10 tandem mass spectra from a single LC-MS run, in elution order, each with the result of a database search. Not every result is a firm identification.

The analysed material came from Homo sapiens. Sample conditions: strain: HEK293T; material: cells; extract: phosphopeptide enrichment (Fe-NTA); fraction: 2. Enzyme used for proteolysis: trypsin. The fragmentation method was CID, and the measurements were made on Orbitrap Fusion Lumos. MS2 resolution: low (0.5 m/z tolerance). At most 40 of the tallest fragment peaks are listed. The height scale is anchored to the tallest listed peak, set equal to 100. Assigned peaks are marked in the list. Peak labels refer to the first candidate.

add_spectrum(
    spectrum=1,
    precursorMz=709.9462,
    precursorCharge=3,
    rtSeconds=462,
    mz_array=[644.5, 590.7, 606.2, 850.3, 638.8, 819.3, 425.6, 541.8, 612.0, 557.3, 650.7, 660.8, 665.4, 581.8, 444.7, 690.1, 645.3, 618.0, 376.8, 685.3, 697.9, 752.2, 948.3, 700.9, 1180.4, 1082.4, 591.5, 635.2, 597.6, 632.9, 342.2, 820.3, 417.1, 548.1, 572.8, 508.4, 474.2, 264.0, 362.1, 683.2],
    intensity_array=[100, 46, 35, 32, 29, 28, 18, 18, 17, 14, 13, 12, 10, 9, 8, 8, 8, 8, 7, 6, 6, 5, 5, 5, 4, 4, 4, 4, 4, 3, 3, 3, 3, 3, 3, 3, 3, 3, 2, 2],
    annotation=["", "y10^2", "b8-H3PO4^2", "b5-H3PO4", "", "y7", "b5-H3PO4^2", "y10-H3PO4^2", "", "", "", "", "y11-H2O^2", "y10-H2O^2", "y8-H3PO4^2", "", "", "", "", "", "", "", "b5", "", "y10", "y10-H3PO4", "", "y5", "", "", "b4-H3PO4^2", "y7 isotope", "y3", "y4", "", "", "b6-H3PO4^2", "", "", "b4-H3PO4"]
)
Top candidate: [TMT6plex]-RNS[Phospho]NS[Phospho]PPS[Phospho]PSSMNQR
Assignment confidence: 95%
Other possibilities: none
Monoisotopic mass: 2126.8210 Da | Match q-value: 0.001 | Measured neutral mass: 2126.817 Da

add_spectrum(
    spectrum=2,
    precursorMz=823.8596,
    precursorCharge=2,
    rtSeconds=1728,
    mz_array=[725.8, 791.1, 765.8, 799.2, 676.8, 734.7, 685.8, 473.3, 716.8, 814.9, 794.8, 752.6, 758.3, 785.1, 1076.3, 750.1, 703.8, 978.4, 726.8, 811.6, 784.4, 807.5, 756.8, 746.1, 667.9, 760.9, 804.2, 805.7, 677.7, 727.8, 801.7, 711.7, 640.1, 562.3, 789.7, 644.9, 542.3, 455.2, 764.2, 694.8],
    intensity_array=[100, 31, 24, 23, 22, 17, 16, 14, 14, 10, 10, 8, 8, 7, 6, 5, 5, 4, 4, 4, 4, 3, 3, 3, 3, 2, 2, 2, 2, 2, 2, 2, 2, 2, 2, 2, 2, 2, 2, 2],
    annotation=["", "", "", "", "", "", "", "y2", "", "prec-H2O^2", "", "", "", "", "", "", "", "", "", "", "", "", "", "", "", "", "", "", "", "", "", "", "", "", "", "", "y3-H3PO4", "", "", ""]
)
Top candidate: [TMT6plex]-S[Phospho]RS[Phospho]WTS[Phospho]PK[TMT6plex]
Assignment confidence: 25%
Other possibilities: [TMT6plex]-S[Phospho]RSWT[Phospho]S[Phospho]PK[TMT6plex], 15%
Localization is not certain.
Measured neutral mass: 1645.705 Da

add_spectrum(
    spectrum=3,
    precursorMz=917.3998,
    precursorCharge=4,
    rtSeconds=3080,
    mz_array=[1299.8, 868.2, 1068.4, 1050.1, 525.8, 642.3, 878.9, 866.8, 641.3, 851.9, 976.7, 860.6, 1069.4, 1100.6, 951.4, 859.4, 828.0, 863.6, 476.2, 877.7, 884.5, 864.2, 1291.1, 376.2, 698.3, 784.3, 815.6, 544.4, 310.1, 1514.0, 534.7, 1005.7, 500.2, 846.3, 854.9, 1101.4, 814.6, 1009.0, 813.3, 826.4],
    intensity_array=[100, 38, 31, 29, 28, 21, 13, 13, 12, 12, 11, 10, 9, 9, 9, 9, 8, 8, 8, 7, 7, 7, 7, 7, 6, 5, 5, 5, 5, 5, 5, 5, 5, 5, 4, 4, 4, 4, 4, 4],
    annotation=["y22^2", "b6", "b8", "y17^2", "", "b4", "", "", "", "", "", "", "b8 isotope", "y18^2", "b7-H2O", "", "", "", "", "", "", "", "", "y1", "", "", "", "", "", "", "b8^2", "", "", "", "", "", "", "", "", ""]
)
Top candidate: [TMT6plex]-DPAEPETVPDGETPEDENPTEEGADNSS[Phospho]AK[TMT6plex] as its M+1 isotope
Assignment confidence: 50%
Other possibilities: [TMT6plex]-DPAEPETVPDGETPEDENPTEEGADNS[Phospho]SAK[TMT6plex] as its M+1 isotope, 35%
Localization is not certain.
Measured neutral mass: 3665.570 Da (M+1 peak)

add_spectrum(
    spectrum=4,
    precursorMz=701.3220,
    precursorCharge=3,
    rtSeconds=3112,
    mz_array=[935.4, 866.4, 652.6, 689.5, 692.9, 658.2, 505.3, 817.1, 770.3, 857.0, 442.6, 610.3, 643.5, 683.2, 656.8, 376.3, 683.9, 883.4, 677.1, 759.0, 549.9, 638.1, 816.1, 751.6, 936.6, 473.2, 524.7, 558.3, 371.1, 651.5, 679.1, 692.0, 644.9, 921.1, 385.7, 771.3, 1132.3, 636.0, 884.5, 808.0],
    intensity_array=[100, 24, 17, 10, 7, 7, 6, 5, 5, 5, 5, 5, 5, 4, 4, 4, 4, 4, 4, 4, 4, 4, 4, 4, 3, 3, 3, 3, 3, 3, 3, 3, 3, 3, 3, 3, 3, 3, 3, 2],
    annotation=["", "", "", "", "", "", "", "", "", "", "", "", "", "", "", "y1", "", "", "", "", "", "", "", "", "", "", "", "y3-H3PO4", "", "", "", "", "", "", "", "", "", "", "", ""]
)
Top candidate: [TMT6plex]-YSS[Phospho]YWRIT[Phospho]S[Phospho]IK[TMT6plex]
Assignment confidence: 10%
Other possibilities: [TMT6plex]-YS[Phospho]S[Phospho]YWRITS[Phospho]IK[TMT6plex], 5%; [TMT6plex]-Y[Phospho]S[Phospho]S[Phospho]YWRITSIK[TMT6plex], 5%; [TMT6plex]-YS[Phospho]SYWRIT[Phospho]S[Phospho]IK[TMT6plex], 5%
Localization is not certain.
Measured neutral mass: 2100.944 Da

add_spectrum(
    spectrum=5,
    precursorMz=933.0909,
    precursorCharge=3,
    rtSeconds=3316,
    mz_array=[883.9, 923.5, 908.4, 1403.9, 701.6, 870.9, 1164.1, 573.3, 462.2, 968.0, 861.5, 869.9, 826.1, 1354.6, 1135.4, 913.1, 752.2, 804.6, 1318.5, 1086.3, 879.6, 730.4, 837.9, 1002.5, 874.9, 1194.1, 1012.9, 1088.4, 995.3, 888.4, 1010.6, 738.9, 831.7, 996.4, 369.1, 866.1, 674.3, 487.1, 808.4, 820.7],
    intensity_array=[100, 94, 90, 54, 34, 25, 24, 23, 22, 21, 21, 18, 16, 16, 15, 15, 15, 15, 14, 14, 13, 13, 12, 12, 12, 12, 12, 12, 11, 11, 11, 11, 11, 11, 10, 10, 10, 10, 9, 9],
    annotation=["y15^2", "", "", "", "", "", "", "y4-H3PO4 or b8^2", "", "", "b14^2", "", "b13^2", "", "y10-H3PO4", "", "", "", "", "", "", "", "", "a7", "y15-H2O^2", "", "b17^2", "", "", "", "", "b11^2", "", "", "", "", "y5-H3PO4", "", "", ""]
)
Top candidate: [TMT6plex]-RDDIEDGDSMISSATSDTGS[Phospho]AK[TMT6plex] as its M+1 isotope
Assignment confidence: 35%
Other possibilities: [TMT6plex]-RDDIEDGDSMISSATSDT[Phospho]GSAK[TMT6plex] as its M+1 isotope, 15%; [TMT6plex]-RDDIEDGDSMISSATS[Phospho]DTGSAK[TMT6plex] as its M+1 isotope, 10%; [TMT6plex]-RDDIEDGDSMISS[Phospho]ATSDTGSAK[TMT6plex] as its M+1 isotope, 10%
Localization is not certain.
Measured neutral mass: 2796.251 Da (M+1 peak)

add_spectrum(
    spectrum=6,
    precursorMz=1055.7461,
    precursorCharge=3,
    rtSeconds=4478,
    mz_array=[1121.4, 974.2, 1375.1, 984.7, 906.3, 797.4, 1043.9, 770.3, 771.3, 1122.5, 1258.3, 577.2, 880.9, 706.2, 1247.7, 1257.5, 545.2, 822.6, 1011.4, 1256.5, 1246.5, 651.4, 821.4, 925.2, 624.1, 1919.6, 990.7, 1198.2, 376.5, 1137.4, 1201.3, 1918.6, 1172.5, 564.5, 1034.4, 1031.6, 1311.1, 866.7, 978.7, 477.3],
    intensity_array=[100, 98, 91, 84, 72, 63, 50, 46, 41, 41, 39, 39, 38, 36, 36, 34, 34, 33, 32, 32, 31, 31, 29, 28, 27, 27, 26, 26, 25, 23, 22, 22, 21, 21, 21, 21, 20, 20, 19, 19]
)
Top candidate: unassigned
Measured neutral mass: 3164.216 Da

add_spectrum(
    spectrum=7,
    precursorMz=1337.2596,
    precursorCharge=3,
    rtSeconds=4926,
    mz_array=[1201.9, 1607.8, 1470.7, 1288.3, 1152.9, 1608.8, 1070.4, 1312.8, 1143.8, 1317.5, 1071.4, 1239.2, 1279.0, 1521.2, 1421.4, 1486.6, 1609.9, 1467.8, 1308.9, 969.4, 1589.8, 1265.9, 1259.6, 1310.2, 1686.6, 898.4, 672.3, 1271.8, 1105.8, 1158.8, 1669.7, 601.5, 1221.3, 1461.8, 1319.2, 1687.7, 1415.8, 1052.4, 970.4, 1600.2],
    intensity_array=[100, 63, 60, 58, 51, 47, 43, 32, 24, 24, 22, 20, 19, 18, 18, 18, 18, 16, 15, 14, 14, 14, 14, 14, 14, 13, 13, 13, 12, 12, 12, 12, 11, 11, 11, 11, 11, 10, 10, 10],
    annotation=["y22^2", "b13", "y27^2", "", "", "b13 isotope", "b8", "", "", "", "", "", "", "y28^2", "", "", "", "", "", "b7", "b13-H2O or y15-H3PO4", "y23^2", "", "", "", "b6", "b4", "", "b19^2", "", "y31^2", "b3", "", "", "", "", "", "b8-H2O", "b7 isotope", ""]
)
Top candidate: [TMT6plex]-IEEAPEATPQPSQPGPS[Phospho]SPISLSAEEEN[Deamidated]AEGEVS[Phospho]R
Assignment confidence: 75%
Other possibilities: [TMT6plex]-IEEAPEATPQPSQPGPSS[Phospho]PISLS[Phospho]AEEENAEGEVSR as its M+1 isotope, 5%
Measured neutral mass: 4008.757 Da

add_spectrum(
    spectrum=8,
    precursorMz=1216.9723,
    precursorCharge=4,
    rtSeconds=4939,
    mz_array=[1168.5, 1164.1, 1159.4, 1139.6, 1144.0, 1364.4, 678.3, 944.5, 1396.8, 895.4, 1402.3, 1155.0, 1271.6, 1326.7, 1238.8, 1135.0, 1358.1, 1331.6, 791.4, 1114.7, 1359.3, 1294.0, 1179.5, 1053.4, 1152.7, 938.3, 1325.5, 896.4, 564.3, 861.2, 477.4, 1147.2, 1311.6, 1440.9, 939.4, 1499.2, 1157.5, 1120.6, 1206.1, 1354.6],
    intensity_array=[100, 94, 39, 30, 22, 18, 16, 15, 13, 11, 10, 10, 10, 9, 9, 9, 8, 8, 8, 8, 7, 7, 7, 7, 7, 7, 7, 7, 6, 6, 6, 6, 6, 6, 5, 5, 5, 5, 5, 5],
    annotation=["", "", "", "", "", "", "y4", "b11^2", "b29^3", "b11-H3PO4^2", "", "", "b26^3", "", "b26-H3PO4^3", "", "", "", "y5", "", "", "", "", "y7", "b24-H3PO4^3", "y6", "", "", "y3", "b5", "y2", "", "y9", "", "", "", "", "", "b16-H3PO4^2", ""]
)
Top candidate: [TMT6plex]-EEEEDEK[TMT6plex]S[Phospho]EEDSS[Phospho]DHDENEDEFS[Phospho]DEEDFLNSTK[TMT6plex]
Assignment confidence: 45%
Other possibilities: [TMT6plex]-EEEEDEK[TMT6plex]S[Phospho]EEDS[Phospho]SDHDENEDEFS[Phospho]DEEDFLNSTK[TMT6plex], 25%; [TMT6plex]-EEEEDEK[TMT6plex]S[Phospho]EEDS[Phospho]S[Phospho]DHDENEDEFSDEEDFLNSTK[TMT6plex], 10%; [TMT6plex]-EEEEDEK[TMT6plex]SEEDS[Phospho]S[Phospho]DHDENEDEFS[Phospho]DEEDFLNSTK[TMT6plex], 5%
Localization is not certain.
Measured neutral mass: 4863.860 Da

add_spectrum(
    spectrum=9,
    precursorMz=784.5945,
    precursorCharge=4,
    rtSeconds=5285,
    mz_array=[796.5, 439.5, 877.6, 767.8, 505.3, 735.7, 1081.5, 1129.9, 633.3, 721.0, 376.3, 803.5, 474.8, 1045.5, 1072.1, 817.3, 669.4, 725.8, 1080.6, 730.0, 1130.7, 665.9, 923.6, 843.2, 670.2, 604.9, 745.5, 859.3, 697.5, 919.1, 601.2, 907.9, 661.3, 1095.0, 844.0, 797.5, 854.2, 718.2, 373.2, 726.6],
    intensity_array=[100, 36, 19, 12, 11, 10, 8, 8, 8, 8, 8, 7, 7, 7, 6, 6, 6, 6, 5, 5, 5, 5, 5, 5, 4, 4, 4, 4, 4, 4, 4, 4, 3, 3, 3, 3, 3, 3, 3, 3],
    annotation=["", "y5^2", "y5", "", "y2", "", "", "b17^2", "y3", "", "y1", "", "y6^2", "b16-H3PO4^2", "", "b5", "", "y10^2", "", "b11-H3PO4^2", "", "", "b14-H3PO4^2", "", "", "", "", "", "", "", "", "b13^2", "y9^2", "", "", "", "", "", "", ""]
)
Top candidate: [TMT6plex]-LMEDVGS[Phospho]EEEQEEEDEAPFQEK[TMT6plex]
Assignment confidence: 99%
Other possibilities: none
Monoisotopic mass: 3134.3568 Da | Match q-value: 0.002 | Measured neutral mass: 3134.349 Da | Specificity: one end was not made by the enzyme

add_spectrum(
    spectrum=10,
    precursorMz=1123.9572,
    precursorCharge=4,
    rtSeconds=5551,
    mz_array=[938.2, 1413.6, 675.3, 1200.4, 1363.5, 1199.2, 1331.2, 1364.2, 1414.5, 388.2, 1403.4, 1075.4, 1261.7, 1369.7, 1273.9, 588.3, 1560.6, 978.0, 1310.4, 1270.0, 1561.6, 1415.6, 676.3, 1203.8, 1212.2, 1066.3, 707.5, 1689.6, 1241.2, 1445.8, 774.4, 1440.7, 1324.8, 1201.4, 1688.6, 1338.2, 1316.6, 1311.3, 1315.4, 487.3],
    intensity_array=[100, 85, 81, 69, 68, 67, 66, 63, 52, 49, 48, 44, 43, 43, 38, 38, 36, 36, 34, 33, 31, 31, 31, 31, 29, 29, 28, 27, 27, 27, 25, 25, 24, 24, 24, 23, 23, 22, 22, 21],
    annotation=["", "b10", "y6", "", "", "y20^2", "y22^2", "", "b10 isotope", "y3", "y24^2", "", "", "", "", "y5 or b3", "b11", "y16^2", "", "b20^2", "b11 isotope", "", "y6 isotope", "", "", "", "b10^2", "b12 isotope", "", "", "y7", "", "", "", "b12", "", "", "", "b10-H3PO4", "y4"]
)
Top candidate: [TMT6plex]-ENDS[Phospho]SEEVDVFQGSS[Phospho]PVDDIPQEET[Phospho]EEEEVSTVNVR
Assignment confidence: 20%
Other possibilities: [TMT6plex]-ENDSS[Phospho]EEVDVFQGSS[Phospho]PVDDIPQEET[Phospho]EEEEVSTVNVR, 20%; [TMT6plex]-ENDS[Phospho]SEEVDVFQGS[Phospho]S[Phospho]PVDDIPQEETEEEEVSTVNVR, 10%; [TMT6plex]-ENDSS[Phospho]EEVDVFQGS[Phospho]S[Phospho]PVDDIPQEETEEEEVSTVNVR, 10%
Localization is not certain.
Measured neutral mass: 4491.800 Da